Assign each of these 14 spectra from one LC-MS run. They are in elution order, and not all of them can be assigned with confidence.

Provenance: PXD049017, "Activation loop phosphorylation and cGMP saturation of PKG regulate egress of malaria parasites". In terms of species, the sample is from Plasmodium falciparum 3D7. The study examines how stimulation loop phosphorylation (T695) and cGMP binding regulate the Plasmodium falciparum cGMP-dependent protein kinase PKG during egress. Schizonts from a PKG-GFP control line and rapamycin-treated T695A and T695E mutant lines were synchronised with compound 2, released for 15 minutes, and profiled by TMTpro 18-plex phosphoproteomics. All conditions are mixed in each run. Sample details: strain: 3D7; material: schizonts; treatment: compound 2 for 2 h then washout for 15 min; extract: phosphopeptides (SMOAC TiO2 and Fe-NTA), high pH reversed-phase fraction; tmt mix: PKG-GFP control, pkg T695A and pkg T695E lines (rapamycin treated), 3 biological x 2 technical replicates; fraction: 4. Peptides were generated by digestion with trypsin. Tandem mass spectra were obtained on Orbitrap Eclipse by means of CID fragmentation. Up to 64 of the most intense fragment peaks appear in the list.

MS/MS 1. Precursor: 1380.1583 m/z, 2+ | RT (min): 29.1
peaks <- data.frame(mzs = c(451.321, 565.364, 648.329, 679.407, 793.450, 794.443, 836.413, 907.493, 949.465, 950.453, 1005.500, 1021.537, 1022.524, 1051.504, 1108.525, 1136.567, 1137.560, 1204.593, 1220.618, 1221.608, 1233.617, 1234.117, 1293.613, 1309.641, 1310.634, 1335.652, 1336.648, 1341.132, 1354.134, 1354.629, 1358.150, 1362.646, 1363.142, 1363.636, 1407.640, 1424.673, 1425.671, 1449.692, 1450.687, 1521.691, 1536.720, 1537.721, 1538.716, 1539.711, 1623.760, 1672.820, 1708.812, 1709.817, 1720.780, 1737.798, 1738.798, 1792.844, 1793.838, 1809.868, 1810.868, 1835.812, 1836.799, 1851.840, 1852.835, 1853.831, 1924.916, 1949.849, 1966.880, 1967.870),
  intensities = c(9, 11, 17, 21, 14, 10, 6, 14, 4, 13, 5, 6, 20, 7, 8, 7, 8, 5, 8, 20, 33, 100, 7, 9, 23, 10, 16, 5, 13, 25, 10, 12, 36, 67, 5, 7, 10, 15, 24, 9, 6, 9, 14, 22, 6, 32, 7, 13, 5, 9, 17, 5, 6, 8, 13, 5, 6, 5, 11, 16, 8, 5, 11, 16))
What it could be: {"NEISEK[TMTpro]NM[Oxidation]ENNNNNDNNK[TMTpro]": "90%"}
PTMs: a TMTpro tag on K6, oxidation on M8 and a TMTpro tag on K18; Precursor error: -1.9 ppm; Taxon: Plasmodium falciparum
Peak labels:
- y1, 451.321
- y2, 565.364
- y3, 679.407
- y4, 794.443
- y6-17, 1005.500
- y6, 1022.524
- y7, 1136.567
- b11, 1623.760
- a12, 1709.817
- b12-17, 1720.780
- b12, 1737.798
- b12 iso1, 1738.798
- b13, 1851.840

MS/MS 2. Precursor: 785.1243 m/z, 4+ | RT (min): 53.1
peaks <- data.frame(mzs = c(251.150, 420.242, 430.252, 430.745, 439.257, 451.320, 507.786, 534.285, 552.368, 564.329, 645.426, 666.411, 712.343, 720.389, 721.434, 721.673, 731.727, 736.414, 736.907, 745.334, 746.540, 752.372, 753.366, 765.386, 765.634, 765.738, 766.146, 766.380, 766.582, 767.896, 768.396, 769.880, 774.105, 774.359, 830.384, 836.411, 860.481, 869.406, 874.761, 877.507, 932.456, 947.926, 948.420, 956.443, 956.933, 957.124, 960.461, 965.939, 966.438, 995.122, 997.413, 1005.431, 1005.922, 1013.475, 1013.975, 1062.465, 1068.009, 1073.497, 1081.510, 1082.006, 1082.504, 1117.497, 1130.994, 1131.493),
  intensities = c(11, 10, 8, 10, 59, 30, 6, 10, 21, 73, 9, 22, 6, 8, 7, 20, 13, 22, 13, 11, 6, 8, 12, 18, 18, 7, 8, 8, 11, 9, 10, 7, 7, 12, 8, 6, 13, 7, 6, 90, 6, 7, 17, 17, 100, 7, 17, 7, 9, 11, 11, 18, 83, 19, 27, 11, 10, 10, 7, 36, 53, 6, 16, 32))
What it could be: {"[TMTpro]-N[Deamidated]NNFHYARNS[Phospho]YEDIHPNNTK[TMTpro]": "50%", "[TMTpro]-NN[Deamidated]NFHYARNS[Phospho]YEDIHPNNTK[TMTpro]": "35%", "something unlisted": "15%"}
Taxon: Plasmodium falciparum
Peak labels (first sequence):
- internal IH, 251.150
- b1, 420.242
- y5-18(2+), 430.252
- y5-17(2+), 430.745
- y5(2+), 439.257
- y1, 451.320
- y6(2+), 507.786
- b2, 534.285
- y2, 552.368
- y7(2+), 564.329
- y3, 666.411
- b10-98(2+), 753.366
- y10(2+), 767.896
- y10(2+) iso1, 768.396
- y5-17, 860.481
- y5, 877.507
- b5, 932.456
- b13-98(2+), 956.933
- b13-17(2+), 997.413
- b13(2+), 1005.922
- b14-98(2+), 1013.475
- b14-98(2+) iso1, 1013.975
- b14(2+), 1062.465
- b15-98(2+), 1082.006
- b15-98(2+) iso1, 1082.504
- b15(2+), 1130.994
- b15(2+) iso1, 1131.493

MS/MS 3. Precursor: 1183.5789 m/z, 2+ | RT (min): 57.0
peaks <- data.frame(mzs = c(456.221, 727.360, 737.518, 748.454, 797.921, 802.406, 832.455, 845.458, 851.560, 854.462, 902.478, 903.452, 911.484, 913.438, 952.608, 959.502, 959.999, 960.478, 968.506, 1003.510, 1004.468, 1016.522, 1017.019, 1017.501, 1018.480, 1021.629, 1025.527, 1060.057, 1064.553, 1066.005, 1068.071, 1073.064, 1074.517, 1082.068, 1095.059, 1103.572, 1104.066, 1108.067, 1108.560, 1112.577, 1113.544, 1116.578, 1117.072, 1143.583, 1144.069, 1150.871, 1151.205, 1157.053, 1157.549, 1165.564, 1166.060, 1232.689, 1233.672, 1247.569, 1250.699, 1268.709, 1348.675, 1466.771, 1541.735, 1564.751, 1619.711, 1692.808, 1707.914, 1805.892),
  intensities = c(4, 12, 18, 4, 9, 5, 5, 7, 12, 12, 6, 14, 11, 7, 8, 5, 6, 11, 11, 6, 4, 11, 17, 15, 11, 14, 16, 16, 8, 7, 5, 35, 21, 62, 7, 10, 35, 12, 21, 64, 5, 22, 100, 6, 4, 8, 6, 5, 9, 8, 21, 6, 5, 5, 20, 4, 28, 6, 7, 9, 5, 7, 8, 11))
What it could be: {"[TMTpro]-K[TMTpro]NTS[Phospho]NDSEQINNNLS": "95%"}
PTMs: a TMTpro tag on the N-terminus, a TMTpro tag on K1 and phosphorylation on S4; Precursor error: +1.0 ppm; Taxon: Plasmodium falciparum
Peak labels:
- internal INNN, 456.221
- b1, 737.518
- b9-98(2+), 797.921
- y7, 802.406
- b2, 851.560
- b10-98(2+), 854.462
- b10(2+), 903.452
- b11-98(2+), 911.484
- y8-18, 913.438
- b3, 952.608
- b11(2+), 960.478
- b12-98(2+), 968.506
- b12(2+), 1017.501
- y9, 1018.480
- b4-98, 1021.629
- b13-98(2+), 1025.527
- b13-17(2+), 1066.005
- b13(2+), 1074.517
- b14-98(2+), 1082.068
- b6-98, 1250.699
- b6, 1348.675
- b8-98, 1466.771
- b8, 1564.751
- b9, 1692.808
- b10-98, 1707.914
- b10, 1805.892

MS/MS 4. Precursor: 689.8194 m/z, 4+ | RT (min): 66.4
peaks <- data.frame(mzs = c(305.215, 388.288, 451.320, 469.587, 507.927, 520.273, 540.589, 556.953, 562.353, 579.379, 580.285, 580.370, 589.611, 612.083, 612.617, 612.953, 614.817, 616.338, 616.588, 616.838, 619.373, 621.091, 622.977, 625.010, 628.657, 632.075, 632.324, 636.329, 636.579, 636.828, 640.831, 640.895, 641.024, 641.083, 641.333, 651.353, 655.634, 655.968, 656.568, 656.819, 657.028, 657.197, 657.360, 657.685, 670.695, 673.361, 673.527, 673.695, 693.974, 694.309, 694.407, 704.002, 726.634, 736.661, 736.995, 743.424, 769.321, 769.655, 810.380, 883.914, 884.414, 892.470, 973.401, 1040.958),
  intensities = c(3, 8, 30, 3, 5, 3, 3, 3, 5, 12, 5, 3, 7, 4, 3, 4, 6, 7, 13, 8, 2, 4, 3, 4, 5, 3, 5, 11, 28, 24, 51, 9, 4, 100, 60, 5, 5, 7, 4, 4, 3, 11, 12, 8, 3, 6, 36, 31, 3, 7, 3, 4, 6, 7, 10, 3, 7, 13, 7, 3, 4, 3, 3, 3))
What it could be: {"[TMTpro]-K[TMTpro]RS[Phospho]NYS[Phospho]DFS[Phospho]EDQK[TMTpro]": "15%", "[TMTpro]-K[TMTpro]RSNY[Phospho]S[Phospho]DFS[Phospho]EDQK[TMTpro]": "15%", "[TMTpro]-K[TMTpro]RS[Phospho]NY[Phospho]SDFS[Phospho]EDQK[TMTpro]": "10%", "something unlisted": "60%"}
Peak labels (first sequence):
- intact tag, 305.215
- y1, 451.320
- y6-98(2+), 520.273
- b7(3+), 540.589
- y2-17, 562.353
- y2, 579.379
- b8(3+), 589.611
- y3, 694.407
- b11(3+), 726.634
- b12(3+), 769.321
- b12(3+) iso1, 769.655
- b7(2+), 810.380
- b8(2+), 883.914
- b8(2+) iso1, 884.414
- y5-98, 892.470

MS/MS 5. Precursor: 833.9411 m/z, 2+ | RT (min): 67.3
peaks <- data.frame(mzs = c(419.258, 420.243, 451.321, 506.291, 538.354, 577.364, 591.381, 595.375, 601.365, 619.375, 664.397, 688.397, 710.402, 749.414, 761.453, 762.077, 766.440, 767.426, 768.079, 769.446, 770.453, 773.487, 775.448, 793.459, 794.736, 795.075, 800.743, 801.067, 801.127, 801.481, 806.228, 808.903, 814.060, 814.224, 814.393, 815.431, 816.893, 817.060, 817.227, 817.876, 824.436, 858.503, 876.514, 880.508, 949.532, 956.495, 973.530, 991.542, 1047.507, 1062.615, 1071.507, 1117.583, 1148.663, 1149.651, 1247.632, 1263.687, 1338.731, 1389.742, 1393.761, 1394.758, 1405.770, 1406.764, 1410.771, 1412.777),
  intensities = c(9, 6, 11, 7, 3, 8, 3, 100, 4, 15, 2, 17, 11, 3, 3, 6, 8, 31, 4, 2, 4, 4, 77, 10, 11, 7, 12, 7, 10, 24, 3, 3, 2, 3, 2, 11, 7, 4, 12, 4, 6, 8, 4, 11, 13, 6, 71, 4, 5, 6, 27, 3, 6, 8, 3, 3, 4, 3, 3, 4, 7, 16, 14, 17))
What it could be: {"[TMTpro]-NSLS[Phospho]IDNSK[TMTpro] picked at isotope +1": "99%"}
PTMs: a TMTpro tag on the N-terminus, phosphorylation on S4 and a TMTpro tag on K9; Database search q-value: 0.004; Taxon: Plasmodium falciparum
Peak labels:
- b1, 419.258
- y1, 451.321
- b2, 506.291
- y2, 538.354
- a3, 591.381
- b3-18, 601.365
- b3, 619.375
- b4-98, 688.397
- y4-18, 749.414
- y4, 767.426
- b5-98, 801.481
- parent-18(2+), 824.436
- y5, 880.508
- y6-98, 949.532
- y6, 1047.507
- y7-98, 1062.615
- b8-98, 1117.583
- y8-98, 1149.651
- y8, 1247.632

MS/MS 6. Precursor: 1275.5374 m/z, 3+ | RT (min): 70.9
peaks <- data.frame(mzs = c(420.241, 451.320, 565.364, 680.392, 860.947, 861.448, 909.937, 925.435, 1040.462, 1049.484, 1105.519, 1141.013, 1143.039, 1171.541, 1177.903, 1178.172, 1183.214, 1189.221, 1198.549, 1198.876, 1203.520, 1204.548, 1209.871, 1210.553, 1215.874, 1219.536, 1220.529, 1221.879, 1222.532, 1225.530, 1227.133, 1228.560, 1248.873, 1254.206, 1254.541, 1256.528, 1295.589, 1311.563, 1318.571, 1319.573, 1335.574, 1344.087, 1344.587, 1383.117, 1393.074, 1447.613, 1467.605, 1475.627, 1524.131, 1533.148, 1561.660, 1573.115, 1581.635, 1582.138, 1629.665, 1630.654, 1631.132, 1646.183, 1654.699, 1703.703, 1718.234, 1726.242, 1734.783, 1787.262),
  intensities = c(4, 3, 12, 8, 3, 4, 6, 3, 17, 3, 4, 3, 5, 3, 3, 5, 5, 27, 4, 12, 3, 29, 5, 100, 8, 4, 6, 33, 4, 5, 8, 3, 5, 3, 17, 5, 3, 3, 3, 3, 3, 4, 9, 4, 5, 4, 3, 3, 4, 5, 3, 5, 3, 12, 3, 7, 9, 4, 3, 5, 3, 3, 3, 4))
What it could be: {"[TMTpro]-DNNNYDYN[Deamidated]ENS[Phospho]YDK[TMTpro]NS[Phospho]M[Oxidation]YDDNK[TMTpro]": "60%", "[TMTpro]-DNNNYDYNEN[Deamidated]S[Phospho]YDK[TMTpro]NS[Phospho]M[Oxidation]YDDNK[TMTpro]": "25%"}
Taxon: Plasmodium falciparum
Peak labels (first sequence):
- b1, 420.241
- y1, 451.320
- y2, 565.364
- y3, 680.392
- y9-98(2+), 860.947
- y9-98(2+) iso1, 861.448
- y9(2+), 909.937
- b5, 925.435
- b6, 1040.462
- y6, 1105.519
- b7, 1203.520
- parent-64(3+), 1254.206
- b16-98(2+), 1311.563
- b8, 1318.571
- b8 iso1, 1319.573
- y16-98(2+), 1344.087
- y16-98(2+) iso1, 1344.587
- y16(2+), 1393.074
- b9, 1447.613
- b19-98(2+), 1524.131
- b10, 1561.660
- b19(2+), 1573.115
- b20-98(2+), 1581.635
- b20-98(2+) iso1, 1582.138
- b11-98, 1630.654
- y20(2+), 1646.183

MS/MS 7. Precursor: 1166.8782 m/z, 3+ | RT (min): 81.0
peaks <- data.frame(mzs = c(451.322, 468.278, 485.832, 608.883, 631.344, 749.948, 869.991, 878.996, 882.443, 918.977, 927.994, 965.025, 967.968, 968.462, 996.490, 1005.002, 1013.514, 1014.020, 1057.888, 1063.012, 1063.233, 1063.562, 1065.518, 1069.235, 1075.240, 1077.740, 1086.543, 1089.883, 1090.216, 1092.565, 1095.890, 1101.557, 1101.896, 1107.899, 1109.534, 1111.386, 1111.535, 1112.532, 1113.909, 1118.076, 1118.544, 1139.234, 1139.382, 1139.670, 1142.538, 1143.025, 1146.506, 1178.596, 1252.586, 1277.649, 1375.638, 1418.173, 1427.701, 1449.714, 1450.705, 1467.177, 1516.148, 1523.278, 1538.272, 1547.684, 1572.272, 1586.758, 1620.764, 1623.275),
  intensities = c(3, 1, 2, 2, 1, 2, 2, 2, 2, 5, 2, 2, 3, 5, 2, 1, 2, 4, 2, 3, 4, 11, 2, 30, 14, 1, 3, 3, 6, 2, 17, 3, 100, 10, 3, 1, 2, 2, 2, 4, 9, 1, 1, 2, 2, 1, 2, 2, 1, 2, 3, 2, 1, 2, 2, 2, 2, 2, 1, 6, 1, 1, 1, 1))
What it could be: {"[TMTpro]-YYHNNS[Phospho]IVGDQENS[Phospho]VYT[Phospho]SK[TMTpro]K[TMTpro]": "45%", "[TMTpro]-YYHNNS[Phospho]IVGDQENS[Phospho]VYTS[Phospho]K[TMTpro]K[TMTpro]": "25%", "[TMTpro]-YYHNNS[Phospho]IVGDQENS[Phospho]VY[Phospho]TSK[TMTpro]K[TMTpro]": "10%", "[TMTpro]-YYHNNS[Phospho]IVGDQENSVY[Phospho]T[Phospho]SK[TMTpro]K[TMTpro]": "5%", "something unlisted": "15%"}
Peak labels (first sequence):
- y1, 451.322
- b1, 468.278
- y3(2+), 485.832
- y5-98(2+), 608.883
- b2, 631.344
- b4, 882.443
- y10-17(2+), 967.968
- y10-17(2+) iso1, 968.462
- b5, 996.490
- y12-98(2+), 1013.514
- y12-98(2+) iso1, 1014.020
- b6-98, 1065.518
- b7-98, 1178.596
- b8-98, 1277.649
- b8, 1375.638
- b10-98, 1449.714
- y19-98(2+), 1467.177
- b19-17(2+), 1516.148
- b10, 1547.684

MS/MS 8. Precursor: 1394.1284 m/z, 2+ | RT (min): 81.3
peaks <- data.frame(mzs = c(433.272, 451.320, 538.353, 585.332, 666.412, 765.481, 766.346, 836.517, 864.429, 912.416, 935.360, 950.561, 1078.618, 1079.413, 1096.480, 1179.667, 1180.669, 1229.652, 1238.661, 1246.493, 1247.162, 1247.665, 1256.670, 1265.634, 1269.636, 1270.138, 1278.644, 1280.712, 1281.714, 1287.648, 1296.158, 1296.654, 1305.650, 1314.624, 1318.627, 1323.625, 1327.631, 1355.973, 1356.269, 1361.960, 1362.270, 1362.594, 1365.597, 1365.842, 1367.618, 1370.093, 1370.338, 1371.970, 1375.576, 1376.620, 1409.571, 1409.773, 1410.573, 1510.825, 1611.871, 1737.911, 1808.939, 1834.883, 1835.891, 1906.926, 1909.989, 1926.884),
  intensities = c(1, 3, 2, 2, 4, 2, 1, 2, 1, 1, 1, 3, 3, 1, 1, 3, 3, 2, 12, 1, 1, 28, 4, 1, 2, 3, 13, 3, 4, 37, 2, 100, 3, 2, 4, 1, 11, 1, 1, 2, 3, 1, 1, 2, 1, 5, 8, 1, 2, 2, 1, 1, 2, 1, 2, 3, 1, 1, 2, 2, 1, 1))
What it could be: {"[TMTpro]-GAS[Phospho]T[Phospho]TAGS[Phospho]TTGATTGANAVQSK[TMTpro]": "45%", "[TMTpro]-GAS[Phospho]TT[Phospho]AGS[Phospho]TTGATTGANAVQSK[TMTpro]": "10%", "[TMTpro]-GAS[Phospho]T[Phospho]TAGSTT[Phospho]GATTGANAVQSK[TMTpro]": "10%", "[TMTpro]-GAS[Phospho]T[Phospho]TAGST[Phospho]TGATTGANAVQSK[TMTpro]": "5%", "something unlisted": "30%"}
Peak labels (first sequence):
- b2, 433.272
- y1, 451.320
- y2, 538.353
- y3, 666.412
- y4, 765.481
- y5, 836.517
- b7-98, 912.416
- b6-18, 935.360
- y6, 950.561
- y8, 1078.618
- b8-98, 1079.413
- y9, 1179.667
- y9 iso1, 1180.669
- y10, 1280.712
- y10 iso1, 1281.714
- b12-98, 1409.571
- b12-98 iso1, 1410.573
- y16, 1834.883
- y16 iso1, 1835.891

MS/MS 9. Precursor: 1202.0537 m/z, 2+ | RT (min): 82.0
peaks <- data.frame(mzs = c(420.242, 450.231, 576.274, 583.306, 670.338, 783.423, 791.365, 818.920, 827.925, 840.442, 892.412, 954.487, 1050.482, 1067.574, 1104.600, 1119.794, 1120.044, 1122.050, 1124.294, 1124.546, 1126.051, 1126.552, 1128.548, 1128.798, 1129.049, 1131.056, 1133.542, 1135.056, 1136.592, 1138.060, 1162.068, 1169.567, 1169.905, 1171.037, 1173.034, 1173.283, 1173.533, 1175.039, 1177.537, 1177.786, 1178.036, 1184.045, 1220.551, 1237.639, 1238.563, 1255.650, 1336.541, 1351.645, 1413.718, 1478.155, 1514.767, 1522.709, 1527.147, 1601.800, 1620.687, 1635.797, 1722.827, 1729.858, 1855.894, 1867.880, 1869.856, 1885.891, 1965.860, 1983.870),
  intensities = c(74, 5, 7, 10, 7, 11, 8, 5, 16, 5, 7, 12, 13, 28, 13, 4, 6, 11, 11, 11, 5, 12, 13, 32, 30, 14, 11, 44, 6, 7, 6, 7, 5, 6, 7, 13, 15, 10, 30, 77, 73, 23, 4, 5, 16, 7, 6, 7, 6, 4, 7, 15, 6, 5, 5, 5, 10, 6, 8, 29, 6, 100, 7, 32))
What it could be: {"[TMTpro]-N[Deamidated]YSLGNLSTGTTS[Phospho]QGSTSSR": "90%"}
PTMs: a TMTpro tag on the N-terminus, deamidation on N1 and phosphorylation on S13; Precursor error: +0.2 ppm; Taxon: Plasmodium falciparum
Peak labels:
- b1, 420.242
- y4, 450.231
- y6-18, 576.274
- b2, 583.306
- b3, 670.338
- b4, 783.423
- y8-98, 791.365
- b5, 840.442
- y9-98, 892.412
- b6, 954.487
- y11-98, 1050.482
- b7, 1067.574
- b8-18, 1136.592
- b9-18, 1237.639
- y13-98, 1238.563
- b9, 1255.650
- y13, 1336.541
- y14-98, 1351.645
- b11, 1413.718
- b12, 1514.767
- y16-98, 1522.709
- y16, 1620.687
- y17-98, 1635.797
- y18-98, 1722.827
- b16-98, 1855.894
- y19-98, 1885.891
- y19-18, 1965.860
- y19, 1983.870

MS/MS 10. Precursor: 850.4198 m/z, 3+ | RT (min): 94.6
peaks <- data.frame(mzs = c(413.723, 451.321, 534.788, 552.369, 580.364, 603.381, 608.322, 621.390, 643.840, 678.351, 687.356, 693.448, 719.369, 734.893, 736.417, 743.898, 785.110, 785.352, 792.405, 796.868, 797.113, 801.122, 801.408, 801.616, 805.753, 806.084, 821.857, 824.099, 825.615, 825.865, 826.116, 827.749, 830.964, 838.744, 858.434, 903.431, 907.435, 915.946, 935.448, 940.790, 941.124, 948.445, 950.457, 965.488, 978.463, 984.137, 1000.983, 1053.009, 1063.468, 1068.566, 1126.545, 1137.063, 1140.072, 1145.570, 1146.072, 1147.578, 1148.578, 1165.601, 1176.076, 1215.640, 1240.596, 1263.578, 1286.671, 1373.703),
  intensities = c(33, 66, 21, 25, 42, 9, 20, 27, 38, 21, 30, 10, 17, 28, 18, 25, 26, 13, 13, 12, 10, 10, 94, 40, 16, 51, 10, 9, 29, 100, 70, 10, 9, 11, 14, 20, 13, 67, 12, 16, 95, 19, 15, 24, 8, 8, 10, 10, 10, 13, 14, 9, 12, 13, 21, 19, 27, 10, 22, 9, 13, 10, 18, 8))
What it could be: {"[TMTpro]-RYSDIEFASLN[Deamidated]NDS[Phospho]TK[TMTpro]": "80%", "[TMTpro]-RYSDIEFASLNN[Deamidated]DS[Phospho]TK[TMTpro]": "10%"}
Taxon: Plasmodium falciparum
Peak labels (first sequence):
- b4(2+), 413.723
- y1, 451.321
- b6(2+), 534.788
- y2, 552.369
- b7(2+), 608.322
- y3-98, 621.390
- b8(2+), 643.840
- b9-18(2+), 678.351
- b9(2+), 687.356
- y3, 719.369
- b10-18(2+), 734.893
- y4-98, 736.417
- b10(2+), 743.898
- b11-18(2+), 792.405
- y11-18(2+), 796.868
- b11(2+), 801.408
- b12(2+), 858.434
- b13-17(2+), 907.435
- b13(2+), 915.946
- y5, 948.445
- b14-98(2+), 950.457
- y6-98, 965.488
- b15-98(2+), 1000.983
- y6, 1063.468
- b6, 1068.566
- y8-98, 1165.601
- b7, 1215.640
- y8, 1263.578
- b8, 1286.671
- b9, 1373.703

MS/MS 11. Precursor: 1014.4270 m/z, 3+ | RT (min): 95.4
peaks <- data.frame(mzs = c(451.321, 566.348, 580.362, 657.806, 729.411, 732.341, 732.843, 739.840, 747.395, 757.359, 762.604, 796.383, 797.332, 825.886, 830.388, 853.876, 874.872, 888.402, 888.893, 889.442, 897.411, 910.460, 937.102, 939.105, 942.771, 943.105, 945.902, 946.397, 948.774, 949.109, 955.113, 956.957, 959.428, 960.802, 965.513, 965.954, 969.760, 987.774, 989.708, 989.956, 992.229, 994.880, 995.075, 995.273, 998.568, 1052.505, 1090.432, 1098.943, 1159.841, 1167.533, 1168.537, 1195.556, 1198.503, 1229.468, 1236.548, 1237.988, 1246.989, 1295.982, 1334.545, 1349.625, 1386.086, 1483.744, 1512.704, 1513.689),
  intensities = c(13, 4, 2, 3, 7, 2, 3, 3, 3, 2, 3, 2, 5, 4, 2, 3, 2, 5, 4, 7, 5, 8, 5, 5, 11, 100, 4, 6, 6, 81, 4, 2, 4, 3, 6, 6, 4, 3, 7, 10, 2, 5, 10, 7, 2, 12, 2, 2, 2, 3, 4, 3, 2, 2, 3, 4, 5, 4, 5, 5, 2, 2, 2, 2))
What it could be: {"[TMTpro]-DVNNYSS[Phospho]EHYLS[Phospho]DYC[Carbamidomethyl]YDK[TMTpro] picked at isotope +1": "50%", "[TMTpro]-DVNNYS[Phospho]SEHYLS[Phospho]DYC[Carbamidomethyl]YDK[TMTpro] picked at isotope +1": "45%"}
Taxon: Plasmodium falciparum
Peak labels (first sequence):
- y1, 451.321
- y2, 566.348
- y3, 729.411
- b4, 747.395
- b10(2+), 797.332
- b11(2+), 853.876
- y4, 889.442
- b5, 910.460
- b13-98(2+), 945.902
- b13-98(2+) iso1, 946.397
- b13(2+), 994.880
- y5, 1052.505
- y6, 1167.533
- y6 iso1, 1168.537
- b8-98, 1195.556
- y7-98, 1236.548
- y9-98, 1512.704

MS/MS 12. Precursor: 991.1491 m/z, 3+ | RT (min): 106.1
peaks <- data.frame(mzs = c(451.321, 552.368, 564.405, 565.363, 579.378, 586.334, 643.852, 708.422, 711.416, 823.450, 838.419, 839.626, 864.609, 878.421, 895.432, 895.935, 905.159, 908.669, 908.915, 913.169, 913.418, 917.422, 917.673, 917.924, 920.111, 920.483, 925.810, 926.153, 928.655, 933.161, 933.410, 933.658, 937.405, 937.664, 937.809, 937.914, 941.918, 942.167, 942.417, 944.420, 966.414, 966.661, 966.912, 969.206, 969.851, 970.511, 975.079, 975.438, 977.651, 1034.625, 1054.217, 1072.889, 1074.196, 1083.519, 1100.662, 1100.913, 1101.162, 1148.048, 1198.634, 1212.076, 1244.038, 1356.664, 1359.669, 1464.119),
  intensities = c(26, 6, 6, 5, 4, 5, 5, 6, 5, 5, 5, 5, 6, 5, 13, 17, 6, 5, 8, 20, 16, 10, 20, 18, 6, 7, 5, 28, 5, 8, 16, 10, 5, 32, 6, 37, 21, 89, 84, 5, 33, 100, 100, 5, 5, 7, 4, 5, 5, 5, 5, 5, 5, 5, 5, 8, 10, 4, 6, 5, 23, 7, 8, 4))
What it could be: {"[TMTpro]-K[TMTpro]SYS[Phospho]DDIC[Carbamidomethyl]DDIFDEQK[TMTpro] picked at isotope +1": "70%", "[TMTpro]-K[TMTpro]S[Phospho]YSDDIC[Carbamidomethyl]DDIFDEQK[TMTpro] picked at isotope +1": "20%"}
Taxon: Plasmodium falciparum
Peak labels (first sequence):
- y1, 451.321
- y2, 579.378
- b5-98(2+), 586.334
- b6-98(2+), 643.852
- y3, 708.422
- y4, 823.450
- b10-98(2+), 895.432
- b10-98(2+) iso1, 895.935
- y12(2+), 908.915
- b10(2+), 944.420
- y5, 970.511
- y7, 1198.634

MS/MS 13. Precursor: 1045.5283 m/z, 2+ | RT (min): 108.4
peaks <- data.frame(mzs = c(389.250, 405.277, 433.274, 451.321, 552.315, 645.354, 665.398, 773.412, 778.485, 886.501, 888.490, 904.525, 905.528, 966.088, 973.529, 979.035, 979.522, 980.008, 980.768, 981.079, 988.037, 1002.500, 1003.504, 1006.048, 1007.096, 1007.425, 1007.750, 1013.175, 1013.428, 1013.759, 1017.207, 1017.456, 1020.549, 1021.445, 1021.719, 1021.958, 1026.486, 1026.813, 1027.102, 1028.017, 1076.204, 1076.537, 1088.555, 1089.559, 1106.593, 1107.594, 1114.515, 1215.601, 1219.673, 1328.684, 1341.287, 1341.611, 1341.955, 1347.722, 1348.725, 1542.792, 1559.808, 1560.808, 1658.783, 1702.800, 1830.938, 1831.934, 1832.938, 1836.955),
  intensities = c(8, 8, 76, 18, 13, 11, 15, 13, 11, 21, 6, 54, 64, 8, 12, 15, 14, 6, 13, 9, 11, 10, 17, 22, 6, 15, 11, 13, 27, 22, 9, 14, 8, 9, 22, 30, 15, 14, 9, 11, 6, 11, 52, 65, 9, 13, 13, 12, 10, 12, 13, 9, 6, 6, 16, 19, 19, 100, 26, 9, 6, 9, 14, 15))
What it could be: {"[TMTpro]-QPNEISN[Deamidated]GS[Phospho]ILYTLR": "90%"}
PTMs: a TMTpro tag on the N-terminus, deamidation on N7 and phosphorylation on S9; Precursor error: +0.1 ppm; Taxon: Plasmodium falciparum
Peak labels:
- y3, 389.250
- a1, 405.277
- b1, 433.274
- y4, 552.315
- y5, 665.398
- b4, 773.412
- y6, 778.485
- b5, 886.501
- y8-98, 904.525
- b6, 973.529
- y8, 1002.500
- b7, 1088.555
- b7 iso1, 1089.559
- y10-98, 1106.593
- y11-98, 1219.673
- y12-98, 1348.725
- y14-98, 1559.808

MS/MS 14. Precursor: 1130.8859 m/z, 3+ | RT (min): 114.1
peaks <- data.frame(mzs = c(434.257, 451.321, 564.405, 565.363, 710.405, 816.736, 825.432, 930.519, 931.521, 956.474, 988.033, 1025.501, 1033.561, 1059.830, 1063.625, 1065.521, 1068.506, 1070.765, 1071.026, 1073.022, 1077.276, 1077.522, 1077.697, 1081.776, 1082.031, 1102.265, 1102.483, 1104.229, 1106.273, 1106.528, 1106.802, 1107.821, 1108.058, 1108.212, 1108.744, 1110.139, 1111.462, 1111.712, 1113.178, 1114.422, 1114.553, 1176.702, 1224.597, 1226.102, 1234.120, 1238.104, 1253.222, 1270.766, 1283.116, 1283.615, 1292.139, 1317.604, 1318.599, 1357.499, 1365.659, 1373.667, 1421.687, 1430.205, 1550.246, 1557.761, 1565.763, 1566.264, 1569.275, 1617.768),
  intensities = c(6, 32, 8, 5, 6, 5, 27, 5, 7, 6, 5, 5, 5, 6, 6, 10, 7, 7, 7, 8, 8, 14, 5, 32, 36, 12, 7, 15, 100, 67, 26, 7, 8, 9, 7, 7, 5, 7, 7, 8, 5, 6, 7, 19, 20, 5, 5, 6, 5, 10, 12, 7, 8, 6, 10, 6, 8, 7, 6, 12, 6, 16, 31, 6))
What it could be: {"[TMTpro]-ELYDMS[Phospho]YEN[Deamidated]NLNNEVLNVENRK[TMTpro] picked at isotope +1": "50%", "[TMTpro]-ELYDMS[Phospho]YENNLNNEVLNVENRK[TMTpro] picked at isotope +2": "15%", "[TMTpro]-ELYDMS[Phospho]YENNLNN[Deamidated]EVLNVENRK[TMTpro] picked at isotope +1": "10%", "[TMTpro]-ELYDMS[Phospho]YENNLN[Deamidated]NEVLNVENRK[TMTpro] picked at isotope +1": "5%", "something unlisted": "20%"}
Peak labels (first sequence):
- b1, 434.257
- y1, 451.321
- b3, 710.405
- b4, 825.432
- y13(2+), 930.519
- b5, 956.474
- y14(2+), 988.033
- b6-98, 1025.501
- y6, 1063.625
- y7, 1176.702
- y18-98(2+), 1234.120
- y18(2+), 1283.116
- y18(2+) iso1, 1283.615
- b8-98, 1317.604
- b8-98 iso1, 1318.599